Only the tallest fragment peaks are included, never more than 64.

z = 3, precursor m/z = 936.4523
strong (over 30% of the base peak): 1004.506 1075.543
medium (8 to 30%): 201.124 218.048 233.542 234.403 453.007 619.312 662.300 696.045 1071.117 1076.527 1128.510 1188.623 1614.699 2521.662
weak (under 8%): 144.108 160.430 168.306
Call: ASTLDEIADMVLDNMIASGQLDESIR
Probability correct: 60%
Close rivals: another sequence or form (prob. 40%)
Ions assigned: 1075.543 (y10) | 1004.506 (y9) | 619.312 (y5) | 1128.510 (b11-H2O) | 1188.623 (y11) | 201.124 (int. SI)

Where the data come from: This one is from Homo sapiens. Recorded for this sample: strain: HCT116; material: cells; treatment: doxorubicin and biotin; dose: doxorubicin 1 µM; biotin 50 µM; time: 24 h; medium: McCoy's 5A with dialyzed FBS; extract: streptavidin enrichment of biotinylated proteins. Proteins were cut into peptides with trypsin. The measurements were made on Q Exactive. Peaks come from MaxQuant's processed lists, in which most multiply charged fragments are given as 1+.